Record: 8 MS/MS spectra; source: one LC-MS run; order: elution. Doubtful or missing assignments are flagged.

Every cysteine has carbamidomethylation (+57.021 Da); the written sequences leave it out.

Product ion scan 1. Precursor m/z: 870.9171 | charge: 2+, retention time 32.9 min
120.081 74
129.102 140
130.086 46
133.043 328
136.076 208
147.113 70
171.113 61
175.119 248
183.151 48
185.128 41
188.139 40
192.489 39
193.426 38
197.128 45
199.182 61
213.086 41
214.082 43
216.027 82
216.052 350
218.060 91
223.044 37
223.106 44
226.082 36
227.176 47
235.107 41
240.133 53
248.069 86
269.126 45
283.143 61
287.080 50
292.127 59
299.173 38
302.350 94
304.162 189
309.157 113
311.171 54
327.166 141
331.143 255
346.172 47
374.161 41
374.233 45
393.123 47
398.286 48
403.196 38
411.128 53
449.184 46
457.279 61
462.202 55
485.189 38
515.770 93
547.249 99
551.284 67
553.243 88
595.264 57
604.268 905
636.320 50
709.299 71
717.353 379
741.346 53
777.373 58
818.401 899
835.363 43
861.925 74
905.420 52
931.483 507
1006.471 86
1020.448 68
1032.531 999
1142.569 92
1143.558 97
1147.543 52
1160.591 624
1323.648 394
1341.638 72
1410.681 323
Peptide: LGCSYQTLTIGNEER
Conf.: 99%
PTMs: only the fixed ones
Mass error: +2.8 ppm
Cleavages seen: 12 of 14
Residues whose order the peaks leave open: L1-G2, N12-E13
Fragment assignments: 175.119 = y1, 304.162 = y2, 547.249 = y4, 604.268 = y5, 717.353 = y6, 818.401 = y7, 931.483 = y8, 1032.531 = y9, 1160.591 = y10, 1323.648 = y11, 1410.681 = y12, 171.113 = b2, 331.143 = b3, 709.299 = b6, 1143.558 = y10-NH3, 905.420 = b8-H2O, 1006.471 = b9-H2O, 218.060 = GC internal, 248.069 = CS internal, 292.127 = YQ internal, 133.043 = immonium C(cam), 136.076 = immonium Y

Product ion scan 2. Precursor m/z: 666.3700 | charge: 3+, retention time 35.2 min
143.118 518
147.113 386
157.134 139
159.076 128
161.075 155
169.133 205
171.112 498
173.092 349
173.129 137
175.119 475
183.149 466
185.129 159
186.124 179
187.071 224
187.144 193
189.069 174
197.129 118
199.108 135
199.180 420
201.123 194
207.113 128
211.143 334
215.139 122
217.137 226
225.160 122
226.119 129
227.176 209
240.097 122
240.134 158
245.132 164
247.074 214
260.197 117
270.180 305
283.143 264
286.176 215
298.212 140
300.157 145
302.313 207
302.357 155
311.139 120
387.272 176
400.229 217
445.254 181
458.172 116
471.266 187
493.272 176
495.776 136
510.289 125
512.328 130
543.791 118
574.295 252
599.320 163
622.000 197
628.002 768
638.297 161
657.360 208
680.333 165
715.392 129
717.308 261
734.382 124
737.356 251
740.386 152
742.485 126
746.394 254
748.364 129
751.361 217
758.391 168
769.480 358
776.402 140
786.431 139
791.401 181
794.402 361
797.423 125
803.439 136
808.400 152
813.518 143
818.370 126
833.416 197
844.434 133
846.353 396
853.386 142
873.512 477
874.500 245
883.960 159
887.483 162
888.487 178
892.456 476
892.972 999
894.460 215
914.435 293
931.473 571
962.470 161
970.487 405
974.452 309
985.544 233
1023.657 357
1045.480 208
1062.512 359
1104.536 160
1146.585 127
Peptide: RDASTGEEKPLAIVLVGNK
Conf.: 90%
PTMs: none
Mass error: -3.6 ppm
Cleavages seen: 7 of 18
Residues whose order the peaks leave open: R1-E7, P10-L11, I13-V14, L15-N18
Fragment assignments: 147.113 = y1, 742.485 = y7, 813.518 = y8, 1023.657 = y10, 512.328 = y10^2+, 717.308 = b7, 846.353 = b8, 974.452 = b9, 734.382 = b14^2+

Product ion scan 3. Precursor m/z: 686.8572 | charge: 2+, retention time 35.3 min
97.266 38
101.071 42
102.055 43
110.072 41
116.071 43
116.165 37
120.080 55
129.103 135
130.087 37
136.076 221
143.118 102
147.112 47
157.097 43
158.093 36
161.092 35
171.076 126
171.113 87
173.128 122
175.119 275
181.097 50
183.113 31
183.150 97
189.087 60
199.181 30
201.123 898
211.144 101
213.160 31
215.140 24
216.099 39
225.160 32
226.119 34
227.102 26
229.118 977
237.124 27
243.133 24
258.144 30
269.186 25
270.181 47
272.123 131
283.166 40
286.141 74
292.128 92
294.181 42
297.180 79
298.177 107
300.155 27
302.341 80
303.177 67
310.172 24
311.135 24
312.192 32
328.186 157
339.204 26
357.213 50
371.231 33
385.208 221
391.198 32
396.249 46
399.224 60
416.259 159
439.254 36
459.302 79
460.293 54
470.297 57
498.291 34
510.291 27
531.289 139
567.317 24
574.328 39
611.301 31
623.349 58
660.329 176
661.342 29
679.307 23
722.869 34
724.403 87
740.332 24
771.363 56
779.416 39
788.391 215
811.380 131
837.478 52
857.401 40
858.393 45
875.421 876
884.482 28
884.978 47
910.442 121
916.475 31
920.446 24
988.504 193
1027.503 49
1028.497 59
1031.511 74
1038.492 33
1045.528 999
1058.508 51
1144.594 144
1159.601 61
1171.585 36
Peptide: DLVGLSQEDLQR
Conf.: 99%
PTMs: none
Mass error: +0.3 ppm
Cleavages seen: 10 of 11
Residues whose order the peaks leave open: D1-L2
Fragment assignments: 175.119 = y1, 303.177 = y2, 416.259 = y3, 531.289 = y4, 660.329 = y5, 788.391 = y6, 875.421 = y7, 988.504 = y8, 1045.528 = y9, 1144.594 = y10, 229.118 = b2, 328.186 = b3, 385.208 = b4, 498.291 = b5, 158.093 = y1-NH3, 771.363 = y6-NH3, 858.393 = y7-NH3, 1028.497 = y9-NH3, 567.317 = b6-H2O, 201.123 = a2, 357.213 = a4, 470.297 = a5, 129.103 = VG-CO internal, 143.118 = GL-CO internal, 157.097 = VG internal, 171.113 = GL internal, 213.160 = LV internal, 216.099 = SQ internal, 258.144 = GLS internal, 270.181 = LVG internal, 101.071 = immonium Q, 102.055 = immonium E

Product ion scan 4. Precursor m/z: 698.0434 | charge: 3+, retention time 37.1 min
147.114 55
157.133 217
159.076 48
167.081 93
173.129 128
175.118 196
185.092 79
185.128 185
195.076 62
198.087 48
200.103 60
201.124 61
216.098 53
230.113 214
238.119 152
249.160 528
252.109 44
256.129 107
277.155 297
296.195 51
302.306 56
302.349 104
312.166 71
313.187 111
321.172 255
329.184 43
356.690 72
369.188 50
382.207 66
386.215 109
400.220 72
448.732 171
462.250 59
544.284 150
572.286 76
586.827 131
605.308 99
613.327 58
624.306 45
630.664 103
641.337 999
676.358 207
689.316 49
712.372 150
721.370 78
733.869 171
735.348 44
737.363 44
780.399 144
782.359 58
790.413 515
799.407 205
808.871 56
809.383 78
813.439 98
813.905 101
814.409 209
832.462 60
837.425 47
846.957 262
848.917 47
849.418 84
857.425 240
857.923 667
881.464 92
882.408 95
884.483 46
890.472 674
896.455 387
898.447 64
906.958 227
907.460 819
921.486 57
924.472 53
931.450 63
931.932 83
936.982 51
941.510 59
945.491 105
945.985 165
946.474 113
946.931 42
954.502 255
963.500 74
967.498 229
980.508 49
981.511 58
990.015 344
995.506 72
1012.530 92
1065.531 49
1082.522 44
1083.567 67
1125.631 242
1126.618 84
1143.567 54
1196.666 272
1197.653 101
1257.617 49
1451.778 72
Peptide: IAQSLIDRLDAPSAPGTPNR
Conf.: 99%
PTMs: none
Mass error: +0.5 ppm
Cleavages seen: 16 of 19
Residues whose order the peaks leave open: R8-L9, G16-T17, P18-N19
Fragment assignments: 175.118 = y1, 386.215 = y3, 544.284 = y5, 641.337 = y6, 321.172 = y6^2+, 712.372 = y7, 356.690 = y7^2+, 799.407 = y8, 896.455 = y9, 448.732 = y9^2+, 967.498 = y10, 1082.522 = y11, 676.358 = y13^2+, 733.869 = y14^2+, 790.413 = y15^2+, 846.957 = y16^2+, 890.472 = y17^2+, 954.502 = y18^2+, 990.015 = y19^2+, 185.128 = b2, 313.187 = b3, 400.220 = b4, 1125.631 = b10, 1196.666 = b11, 1451.778 = b14, 369.188 = y3-NH3, 624.306 = y6-NH3, 312.166 = y6-H2O^2+, 881.464 = y17-H2O^2+, 945.491 = y18-H2O^2+, 945.985 = y18-NH3^2+, 981.511 = y19-NH3^2+, 382.207 = b4-H2O, 157.133 = a2, 159.076 = SA internal, 167.081 = PS-H2O internal, 173.129 = SL-CO internal, 185.092 = PS internal, 198.087 = QS-H2O internal, 200.103 = AQ internal, 201.124 = SL internal, 216.098 = QS internal, 238.119 = APS-H2O internal, 256.129 = APS internal, 329.184 = QSL internal

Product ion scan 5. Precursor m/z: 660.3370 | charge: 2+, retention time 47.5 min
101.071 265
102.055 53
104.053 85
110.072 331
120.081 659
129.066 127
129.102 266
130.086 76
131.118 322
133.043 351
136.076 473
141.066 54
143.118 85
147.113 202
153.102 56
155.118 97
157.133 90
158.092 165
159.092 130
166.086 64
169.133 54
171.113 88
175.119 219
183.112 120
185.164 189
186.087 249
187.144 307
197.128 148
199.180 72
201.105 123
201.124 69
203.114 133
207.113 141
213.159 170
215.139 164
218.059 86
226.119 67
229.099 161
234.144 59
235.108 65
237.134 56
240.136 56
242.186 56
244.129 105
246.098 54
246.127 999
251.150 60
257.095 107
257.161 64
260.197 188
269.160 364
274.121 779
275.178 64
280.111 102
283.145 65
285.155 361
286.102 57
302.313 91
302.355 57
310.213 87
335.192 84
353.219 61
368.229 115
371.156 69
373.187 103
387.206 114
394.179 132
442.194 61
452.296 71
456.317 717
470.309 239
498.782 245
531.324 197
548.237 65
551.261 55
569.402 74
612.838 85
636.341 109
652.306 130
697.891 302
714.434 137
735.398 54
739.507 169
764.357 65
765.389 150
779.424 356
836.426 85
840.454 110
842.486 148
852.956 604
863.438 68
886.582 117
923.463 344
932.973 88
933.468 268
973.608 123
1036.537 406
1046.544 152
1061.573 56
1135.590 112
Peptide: CLLSDYTVVHL
Conf.: 90%
PTMs: only the fixed ones
Mass error: +0.2 ppm
Cleavages seen: 4 of 10
Residues whose order the peaks leave open: C1-L2, S4-V8, H10-L11
Fragment assignments: 269.160 = y2, 368.229 = y3, 933.468 = y8, 1046.544 = y9, 274.121 = b2, 387.206 = b3, 251.150 = y2-H2O, 133.043 = a1, 246.127 = a2, 110.072 = immonium H, 136.076 = immonium Y
Probable second peptide in the scan: NAVLSAITSAMSR (2+, m/z 660.85): 175.119 = y1, 186.087 = b2, 285.155 = b3, 551.261 = y5, 652.306 = y6, 765.389 = y7, 836.426 = y8, 923.463 = y9, 1036.537 = y10

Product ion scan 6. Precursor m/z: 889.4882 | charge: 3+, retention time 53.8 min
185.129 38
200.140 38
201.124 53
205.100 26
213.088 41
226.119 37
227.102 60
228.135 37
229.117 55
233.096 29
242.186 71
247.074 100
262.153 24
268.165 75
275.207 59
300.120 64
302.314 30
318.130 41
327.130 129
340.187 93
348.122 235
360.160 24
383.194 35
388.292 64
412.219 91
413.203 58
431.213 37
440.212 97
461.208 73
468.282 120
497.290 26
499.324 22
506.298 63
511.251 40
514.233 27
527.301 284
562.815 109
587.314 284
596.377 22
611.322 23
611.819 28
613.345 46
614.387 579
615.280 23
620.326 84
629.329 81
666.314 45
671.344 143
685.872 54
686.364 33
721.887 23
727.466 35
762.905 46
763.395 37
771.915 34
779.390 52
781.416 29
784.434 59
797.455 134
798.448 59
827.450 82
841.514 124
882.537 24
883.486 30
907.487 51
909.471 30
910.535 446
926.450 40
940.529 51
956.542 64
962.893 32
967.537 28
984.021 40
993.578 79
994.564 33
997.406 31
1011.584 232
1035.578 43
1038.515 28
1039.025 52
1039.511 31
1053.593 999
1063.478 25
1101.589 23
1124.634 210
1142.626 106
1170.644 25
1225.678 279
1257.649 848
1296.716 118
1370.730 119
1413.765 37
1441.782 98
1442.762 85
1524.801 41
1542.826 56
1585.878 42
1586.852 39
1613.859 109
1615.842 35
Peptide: (+42.01)-SSTLRPLLTMDLATAPDNIPELKK
Conf.: 99%
PTMs: acetylation on the N-terminus
Mass error: +2.5 ppm
Cleavages seen: 18 of 23
Residues whose order the peaks leave open: S1-T3, P6-L7, P20-E21
Fragment assignments: 275.207 = y2, 388.292 = y3, 614.387 = y5, 727.466 = y6, 841.514 = y7, 956.542 = y8, 1053.593 = y9, 527.301 = y9^2+, 1124.634 = y10, 562.815 = y10^2+, 1225.678 = y11, 613.345 = y11^2+, 1296.716 = y12, 318.130 = b3, 431.213 = b4, 587.314 = b5, 797.455 = b7, 910.535 = b8, 1011.584 = b9, 506.298 = b9^2+, 1142.626 = b10, 1257.649 = b11, 629.329 = b11^2+, 1370.730 = b12, 685.872 = b12^2+, 1441.782 = b13, 1542.826 = b14, 771.915 = b14^2+, 1613.859 = b15, 499.324 = y4-H2O, 596.377 = y5-H2O, 1035.578 = y9-H2O, 300.120 = b3-H2O, 413.203 = b4-H2O, 993.578 = b9-H2O, 994.564 = b9-NH3, 497.290 = b9-H2O^2+, 620.326 = b11-H2O^2+, 763.395 = b14-NH3^2+, 882.537 = a8, 883.486 = precursor-H2O^3+, 185.129 = LA internal, 200.140 = NI-CO internal, 201.124 = DL-CO internal, 205.100 = TM-CO internal, 213.088 = PD internal, 227.102 = PE internal, 228.135 = NI internal, 229.117 = DL internal, 233.096 = TM internal, 242.186 = LK internal, 247.074 = MD internal, 327.130 = PDN internal, 340.187 = IPE internal, 348.122 = TMD internal, 360.160 = MDL internal, 440.212 = PDNI internal, 461.208 = LTMD internal, 468.282 = PELK internal, 666.314 = PDNIPE internal, 671.344 = PLLTMD internal

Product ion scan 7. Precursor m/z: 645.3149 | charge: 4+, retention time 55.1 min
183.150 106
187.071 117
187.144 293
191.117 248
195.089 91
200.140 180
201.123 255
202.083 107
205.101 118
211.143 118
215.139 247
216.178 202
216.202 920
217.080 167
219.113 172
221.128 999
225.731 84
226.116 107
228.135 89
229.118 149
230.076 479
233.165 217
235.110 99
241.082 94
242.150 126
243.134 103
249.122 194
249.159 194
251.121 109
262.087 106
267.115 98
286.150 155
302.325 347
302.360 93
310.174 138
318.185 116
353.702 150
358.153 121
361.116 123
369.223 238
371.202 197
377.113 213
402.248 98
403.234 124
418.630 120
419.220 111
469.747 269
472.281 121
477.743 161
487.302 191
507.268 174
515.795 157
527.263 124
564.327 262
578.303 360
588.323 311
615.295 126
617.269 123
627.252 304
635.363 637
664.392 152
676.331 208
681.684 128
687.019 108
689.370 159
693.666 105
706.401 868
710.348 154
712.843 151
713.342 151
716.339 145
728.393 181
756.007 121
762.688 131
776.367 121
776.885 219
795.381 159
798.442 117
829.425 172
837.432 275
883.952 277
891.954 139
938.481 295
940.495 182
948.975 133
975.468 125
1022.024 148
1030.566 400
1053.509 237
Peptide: SADNM(+15.99)YLTIKEEIDTMAANFRK isolated at M+1
Conf.: 75%
Close rivals: SADDM(+15.99)YLTIKEEIDTMAANFRK (10%)
Fragment assignments for the leading candidate: 564.327 = y4, 635.363 = y5, 318.185 = y5^2+, 706.401 = y6, 353.702 = y6^2+, 837.432 = y7, 419.220 = y7^2+, 938.481 = y8, 469.747 = y8^2+, 1053.509 = y9, 527.263 = y9^2+, 712.843 = y12^2+, 776.885 = y13^2+, 883.952 = y15^2+, 940.495 = y16^2+, 1022.024 = y17^2+, 681.684 = y17^3+, 689.370 = y6-NH3, 377.113 = DNM(+15.99) internal, 713.342 = y12^2+ isotope

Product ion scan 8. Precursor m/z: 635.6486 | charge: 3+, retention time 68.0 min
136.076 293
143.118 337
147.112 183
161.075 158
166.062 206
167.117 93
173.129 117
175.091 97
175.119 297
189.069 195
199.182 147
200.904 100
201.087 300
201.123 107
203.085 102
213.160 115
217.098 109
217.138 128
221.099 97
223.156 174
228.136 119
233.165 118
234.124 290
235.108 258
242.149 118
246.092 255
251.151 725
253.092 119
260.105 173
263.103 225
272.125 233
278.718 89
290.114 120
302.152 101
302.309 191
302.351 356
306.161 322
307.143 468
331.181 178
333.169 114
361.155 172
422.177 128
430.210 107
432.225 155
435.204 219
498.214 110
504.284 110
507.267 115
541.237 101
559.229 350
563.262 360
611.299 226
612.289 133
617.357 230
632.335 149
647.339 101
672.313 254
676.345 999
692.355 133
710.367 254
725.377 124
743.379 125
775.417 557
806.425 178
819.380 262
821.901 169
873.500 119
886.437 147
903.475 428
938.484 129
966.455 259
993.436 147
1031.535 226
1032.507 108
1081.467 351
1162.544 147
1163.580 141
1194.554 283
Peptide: GMGIAEALMQQVLQEMR
Conf.: 99%
PTMs: none
Mass error: -4.1 ppm
Cleavages seen: 12 of 16
Residues whose order the peaks leave open: G1-M2, I4-A5, E6-L8
Fragment assignments: 175.119 = y1, 306.161 = y2, 435.204 = y3, 563.262 = y4, 676.345 = y5, 775.417 = y6, 903.475 = y7, 1031.535 = y8, 189.069 = b2, 246.092 = b3, 430.210 = b5, 743.379 = b8, 507.267 = y8-H2O^2+, 612.289 = b7-H2O, 161.075 = a2, 242.149 = GIA internal, 272.125 = AEA internal, 302.152 = MGI internal
Probable second peptide in the scan: LHSAMAVLDFFLHDCK (3+, m/z 635.31): 147.112 = y1, 251.151 = b2, 307.143 = y2, 559.229 = y4, 611.299 = b6, 672.313 = y5, 710.367 = b7, 819.380 = y6, 938.484 = b9, 966.455 = y7

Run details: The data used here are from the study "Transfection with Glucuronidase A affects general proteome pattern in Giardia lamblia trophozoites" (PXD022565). In terms of species, the sample is from Giardia duodenalis assemblage B. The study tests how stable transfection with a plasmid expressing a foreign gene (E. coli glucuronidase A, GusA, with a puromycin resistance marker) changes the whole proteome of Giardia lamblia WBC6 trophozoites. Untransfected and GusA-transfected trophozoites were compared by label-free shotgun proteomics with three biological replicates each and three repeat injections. Sample details: strain: WBC6; material: trophozoites; genotype: wild type (untransfected); medium: modified TYI-S-33. Proteolysis: trypsin. Peptides were fragmented with HCD and the spectra were recorded on Q Exactive HF.